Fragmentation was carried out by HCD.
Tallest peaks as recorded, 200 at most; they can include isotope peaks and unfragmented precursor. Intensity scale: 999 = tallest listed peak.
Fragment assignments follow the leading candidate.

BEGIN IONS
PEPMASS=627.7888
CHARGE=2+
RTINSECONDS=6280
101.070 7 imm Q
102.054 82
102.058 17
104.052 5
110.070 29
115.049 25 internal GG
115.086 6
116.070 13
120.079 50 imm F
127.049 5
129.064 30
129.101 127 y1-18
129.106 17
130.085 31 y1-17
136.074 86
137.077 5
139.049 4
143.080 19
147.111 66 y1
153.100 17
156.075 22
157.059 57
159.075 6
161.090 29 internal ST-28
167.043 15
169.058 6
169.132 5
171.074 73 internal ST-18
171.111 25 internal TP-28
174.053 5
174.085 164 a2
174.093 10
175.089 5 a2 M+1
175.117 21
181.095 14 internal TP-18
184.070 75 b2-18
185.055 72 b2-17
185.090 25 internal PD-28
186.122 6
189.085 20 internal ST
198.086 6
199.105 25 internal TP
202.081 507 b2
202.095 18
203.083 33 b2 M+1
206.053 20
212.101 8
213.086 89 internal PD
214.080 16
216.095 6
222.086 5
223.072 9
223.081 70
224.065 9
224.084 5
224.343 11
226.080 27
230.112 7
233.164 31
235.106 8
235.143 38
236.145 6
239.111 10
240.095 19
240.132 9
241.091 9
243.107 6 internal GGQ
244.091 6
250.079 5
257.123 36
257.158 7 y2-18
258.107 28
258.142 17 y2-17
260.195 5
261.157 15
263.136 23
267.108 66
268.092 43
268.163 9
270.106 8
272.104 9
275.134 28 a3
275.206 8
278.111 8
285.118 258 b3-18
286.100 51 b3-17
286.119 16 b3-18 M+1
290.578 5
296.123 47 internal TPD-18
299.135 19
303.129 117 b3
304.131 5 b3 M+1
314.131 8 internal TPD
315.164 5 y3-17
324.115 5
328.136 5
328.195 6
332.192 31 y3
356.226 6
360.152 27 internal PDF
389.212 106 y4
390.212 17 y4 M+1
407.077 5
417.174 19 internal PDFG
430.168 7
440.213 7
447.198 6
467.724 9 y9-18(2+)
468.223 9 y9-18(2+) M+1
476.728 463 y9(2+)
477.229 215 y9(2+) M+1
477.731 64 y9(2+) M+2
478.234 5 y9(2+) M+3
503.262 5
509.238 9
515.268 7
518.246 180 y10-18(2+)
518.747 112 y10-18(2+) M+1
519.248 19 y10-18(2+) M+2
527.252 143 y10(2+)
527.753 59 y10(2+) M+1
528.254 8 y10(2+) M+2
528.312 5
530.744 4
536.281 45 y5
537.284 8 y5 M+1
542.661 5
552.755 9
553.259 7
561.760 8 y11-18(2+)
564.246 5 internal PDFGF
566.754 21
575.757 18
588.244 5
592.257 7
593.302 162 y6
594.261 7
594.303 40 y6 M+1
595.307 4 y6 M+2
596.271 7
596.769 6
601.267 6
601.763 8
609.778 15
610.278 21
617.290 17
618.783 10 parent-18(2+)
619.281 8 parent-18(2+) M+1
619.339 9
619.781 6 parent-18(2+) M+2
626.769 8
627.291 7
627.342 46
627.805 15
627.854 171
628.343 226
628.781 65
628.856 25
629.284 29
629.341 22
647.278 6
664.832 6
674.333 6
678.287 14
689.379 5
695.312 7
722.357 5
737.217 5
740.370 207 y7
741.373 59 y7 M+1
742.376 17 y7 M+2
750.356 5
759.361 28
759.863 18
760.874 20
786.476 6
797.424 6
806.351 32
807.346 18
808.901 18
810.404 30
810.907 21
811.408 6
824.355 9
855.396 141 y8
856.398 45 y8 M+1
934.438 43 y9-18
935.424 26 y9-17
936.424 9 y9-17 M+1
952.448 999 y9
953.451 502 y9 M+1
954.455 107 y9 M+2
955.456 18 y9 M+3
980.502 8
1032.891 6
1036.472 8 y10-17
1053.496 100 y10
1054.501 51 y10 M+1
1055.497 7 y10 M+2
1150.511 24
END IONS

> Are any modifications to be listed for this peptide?
Nope.

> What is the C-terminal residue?
K, that is, lysine.

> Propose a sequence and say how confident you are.
NSTPDFGFGGQK (very high, 99%)

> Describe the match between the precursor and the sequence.
By calculation the m/z is 627.7911, which means an error of -3.7 ppm.

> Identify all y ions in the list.
y1, y3, y4, y5, y6, y7, y8, y9 and y10.